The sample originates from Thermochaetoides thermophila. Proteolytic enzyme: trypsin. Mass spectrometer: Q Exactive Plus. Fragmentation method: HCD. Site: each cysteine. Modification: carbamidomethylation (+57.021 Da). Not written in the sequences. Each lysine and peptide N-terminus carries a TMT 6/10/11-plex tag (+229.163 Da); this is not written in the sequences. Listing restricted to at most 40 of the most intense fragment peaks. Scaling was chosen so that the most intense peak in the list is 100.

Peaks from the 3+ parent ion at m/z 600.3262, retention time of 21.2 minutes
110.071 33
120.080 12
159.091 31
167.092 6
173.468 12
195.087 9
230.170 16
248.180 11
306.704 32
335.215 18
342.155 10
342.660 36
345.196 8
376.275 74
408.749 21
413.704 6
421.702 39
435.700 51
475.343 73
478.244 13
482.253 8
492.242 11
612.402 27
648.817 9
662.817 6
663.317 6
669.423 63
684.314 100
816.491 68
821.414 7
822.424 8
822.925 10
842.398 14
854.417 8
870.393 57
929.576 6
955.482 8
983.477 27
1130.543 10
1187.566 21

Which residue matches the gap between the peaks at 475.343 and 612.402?
The gap amounts to 137.059; the matching residue is histidine (H) at residue mass 137.059.

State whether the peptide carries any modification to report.
None to report.

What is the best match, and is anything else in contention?
DHSDWIFGHVK
Probability correct: 99%
Also possible: nothing close

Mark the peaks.
376.275 → y1
475.343 → y2
612.402 → y3
306.704 → y3²⁺
669.423 → y4
335.215 → y4²⁺
816.491 → y5
408.749 → y5²⁺
929.576 → y6
345.196 → b1
482.253 → b2
684.314 → b4
342.660 → b4²⁺
870.393 → b5
435.700 → b5²⁺
983.477 → b6
492.242 → b6²⁺
1130.543 → b7
1187.566 → b8
662.817 → b9²⁺
842.398 → a5
955.482 → a6
167.092 → GH-CO internal
195.087 → GH internal
342.155 → FGH internal
110.071 → Imm-H
120.080 → Imm-F
159.091 → Imm-W
230.170 → intact tag
663.317 → b9²⁺ M+1